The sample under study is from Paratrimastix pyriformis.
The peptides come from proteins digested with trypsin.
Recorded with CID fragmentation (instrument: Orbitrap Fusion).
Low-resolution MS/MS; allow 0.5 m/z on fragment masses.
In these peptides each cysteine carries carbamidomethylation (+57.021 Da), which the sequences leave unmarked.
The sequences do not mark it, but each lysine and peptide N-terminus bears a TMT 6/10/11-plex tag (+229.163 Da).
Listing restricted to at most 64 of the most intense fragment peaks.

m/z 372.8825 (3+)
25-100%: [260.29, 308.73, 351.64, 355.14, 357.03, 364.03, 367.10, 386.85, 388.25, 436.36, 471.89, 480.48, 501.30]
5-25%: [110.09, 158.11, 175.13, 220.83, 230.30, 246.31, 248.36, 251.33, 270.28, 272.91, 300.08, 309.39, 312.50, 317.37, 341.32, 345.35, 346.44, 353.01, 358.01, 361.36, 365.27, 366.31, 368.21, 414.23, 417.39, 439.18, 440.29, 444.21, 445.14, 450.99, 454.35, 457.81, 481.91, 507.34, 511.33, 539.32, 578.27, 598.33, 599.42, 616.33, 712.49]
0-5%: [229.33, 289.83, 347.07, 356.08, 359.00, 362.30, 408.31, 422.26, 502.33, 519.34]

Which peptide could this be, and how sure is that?
#1 DRDLAAAR (very strong, 99%)

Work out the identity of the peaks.
308.73	y(6) 2+ or b(3) 2+
367.10	precursor-H2O 3+
471.89	b(7) 2+
386.85	y(7) 2+
436.36	b(6) 2+
501.30	y(5) or b(2)
388.25	y(4)
345.35	b(1)
175.13	y(1)
251.33	y(5) 2+ or b(2) 2+
246.31	y(2)
158.11	y(1)-NH3

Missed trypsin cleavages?
Yes; the enzyme missed 1, after R2.

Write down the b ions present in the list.
b1, b6 and b7.